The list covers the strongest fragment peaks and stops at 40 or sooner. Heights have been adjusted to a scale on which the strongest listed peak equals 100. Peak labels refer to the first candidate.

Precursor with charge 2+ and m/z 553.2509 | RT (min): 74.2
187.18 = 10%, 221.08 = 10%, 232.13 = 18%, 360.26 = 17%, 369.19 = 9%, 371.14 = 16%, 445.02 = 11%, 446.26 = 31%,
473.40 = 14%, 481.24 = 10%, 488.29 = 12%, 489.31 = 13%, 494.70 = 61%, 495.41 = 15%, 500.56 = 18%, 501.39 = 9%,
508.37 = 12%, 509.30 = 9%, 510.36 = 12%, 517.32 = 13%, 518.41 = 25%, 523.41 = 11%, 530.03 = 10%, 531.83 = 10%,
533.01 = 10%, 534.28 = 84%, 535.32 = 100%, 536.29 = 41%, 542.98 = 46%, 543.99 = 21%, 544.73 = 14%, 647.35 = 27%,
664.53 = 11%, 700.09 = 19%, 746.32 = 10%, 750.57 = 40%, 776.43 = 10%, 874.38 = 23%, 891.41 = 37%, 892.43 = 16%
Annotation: a2 = 187.18; y2 = 232.13; y3 = 360.26; y7^2+ = 446.26; y4 = 473.40; y5 = 647.35; b6 = 746.32; y6 = 776.43; b7 = 874.38; y7 = 891.41; y7 13C = 892.43
Candidates:
1) DVDEC(pam)LQGR - 75%
Precursor neutral mass: 1104.487 Da

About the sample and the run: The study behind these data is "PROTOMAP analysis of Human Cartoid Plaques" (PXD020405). The sample under study is from Homo sapiens. Experimental condition: material: carotid atherosclerotic plaque tissue; clinical group: carotid atherosclerosis; method: SDS-PAGE in-gel tryptic digest, label-free LC-MS/MS; fraction: gel band 6. Digested with trypsin. The method of fragmentation was CID. MS2 resolution: low (0.5 m/z tolerance).